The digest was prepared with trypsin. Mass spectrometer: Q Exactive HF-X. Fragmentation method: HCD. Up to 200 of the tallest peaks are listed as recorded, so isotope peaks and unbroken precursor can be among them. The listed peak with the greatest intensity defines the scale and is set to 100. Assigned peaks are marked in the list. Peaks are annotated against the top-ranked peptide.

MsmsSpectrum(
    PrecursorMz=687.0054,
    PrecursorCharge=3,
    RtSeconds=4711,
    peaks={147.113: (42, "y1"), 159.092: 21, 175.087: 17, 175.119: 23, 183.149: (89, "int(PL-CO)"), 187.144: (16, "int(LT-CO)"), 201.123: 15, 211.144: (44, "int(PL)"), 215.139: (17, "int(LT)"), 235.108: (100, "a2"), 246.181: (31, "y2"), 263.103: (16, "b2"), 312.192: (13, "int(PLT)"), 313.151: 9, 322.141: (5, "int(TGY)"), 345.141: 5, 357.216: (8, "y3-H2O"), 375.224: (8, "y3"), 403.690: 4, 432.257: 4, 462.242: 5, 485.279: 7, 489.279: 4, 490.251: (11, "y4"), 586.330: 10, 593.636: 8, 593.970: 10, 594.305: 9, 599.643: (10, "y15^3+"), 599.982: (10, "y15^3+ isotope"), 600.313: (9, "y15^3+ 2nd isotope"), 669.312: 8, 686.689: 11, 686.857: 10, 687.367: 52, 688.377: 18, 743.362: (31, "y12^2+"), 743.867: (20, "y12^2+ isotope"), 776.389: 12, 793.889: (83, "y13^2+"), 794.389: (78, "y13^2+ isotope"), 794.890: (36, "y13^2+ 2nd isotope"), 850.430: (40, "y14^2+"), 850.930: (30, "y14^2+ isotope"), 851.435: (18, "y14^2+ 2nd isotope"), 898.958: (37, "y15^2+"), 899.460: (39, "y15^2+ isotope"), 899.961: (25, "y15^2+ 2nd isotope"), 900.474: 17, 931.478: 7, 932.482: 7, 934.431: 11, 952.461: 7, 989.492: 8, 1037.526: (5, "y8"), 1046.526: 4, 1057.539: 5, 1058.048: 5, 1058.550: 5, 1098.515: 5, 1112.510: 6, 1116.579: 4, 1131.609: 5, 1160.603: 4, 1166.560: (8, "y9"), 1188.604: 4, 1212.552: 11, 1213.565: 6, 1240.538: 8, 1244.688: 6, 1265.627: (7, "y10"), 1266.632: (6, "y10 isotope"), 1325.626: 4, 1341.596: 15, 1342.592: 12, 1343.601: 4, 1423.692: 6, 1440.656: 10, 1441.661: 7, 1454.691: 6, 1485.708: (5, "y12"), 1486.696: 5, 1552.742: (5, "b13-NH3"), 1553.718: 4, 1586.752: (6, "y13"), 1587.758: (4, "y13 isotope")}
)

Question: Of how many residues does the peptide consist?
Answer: 17 residues in total.

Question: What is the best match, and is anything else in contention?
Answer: DFPLTGYVELRYDDEVK
Estimated probability: 0.99